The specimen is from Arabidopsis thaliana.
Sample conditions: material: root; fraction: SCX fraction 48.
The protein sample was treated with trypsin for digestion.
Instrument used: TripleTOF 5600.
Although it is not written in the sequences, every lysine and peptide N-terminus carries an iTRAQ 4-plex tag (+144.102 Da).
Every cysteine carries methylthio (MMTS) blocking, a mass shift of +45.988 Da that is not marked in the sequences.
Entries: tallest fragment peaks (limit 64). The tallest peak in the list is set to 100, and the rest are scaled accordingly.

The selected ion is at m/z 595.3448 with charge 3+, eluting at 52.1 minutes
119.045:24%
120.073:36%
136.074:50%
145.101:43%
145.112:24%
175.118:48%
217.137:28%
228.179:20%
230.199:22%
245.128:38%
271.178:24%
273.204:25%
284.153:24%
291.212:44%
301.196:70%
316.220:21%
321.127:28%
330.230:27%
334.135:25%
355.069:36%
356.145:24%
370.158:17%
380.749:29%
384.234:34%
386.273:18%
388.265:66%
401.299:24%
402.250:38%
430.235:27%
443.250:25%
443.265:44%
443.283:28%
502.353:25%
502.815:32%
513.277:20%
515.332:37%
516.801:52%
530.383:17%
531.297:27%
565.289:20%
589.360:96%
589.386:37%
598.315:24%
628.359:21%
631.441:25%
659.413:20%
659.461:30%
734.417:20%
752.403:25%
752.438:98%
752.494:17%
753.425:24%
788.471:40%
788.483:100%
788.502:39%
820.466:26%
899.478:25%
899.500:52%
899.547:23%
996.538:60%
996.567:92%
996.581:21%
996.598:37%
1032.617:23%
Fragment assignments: 175.12 y1, 589.36 y5, 752.44 y6, 899.50 y7, 996.54 y8, 530.38 b2, 788.47 b4, 443.27 b5²⁺, 1032.62 b6, 516.80 b6²⁺, 271.18 y2-NH3, 734.42 y6-H2O, 230.20 a1, 631.44 a3, 356.15 int. EEP, 136.07 immonium Y
Interpretation: IKEEPFYSTLIR (almost certain, 99%)
Modified residues: only the fixed ones; Molecular formula: C78[13C]6H134N18[15N]2O22; Calculated monoisotopic mass: 1783.0124 Da; Precursor error: +0.1 ppm; Share of listed intensity explained: 31%; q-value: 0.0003; Protein: Small ribosomal subunit protein mL103 (rPPR7) (At4g36680, Q9M065); Protein positions: 99-110; Species: Arabidopsis thaliana; Neutral mass: 1783.013 Da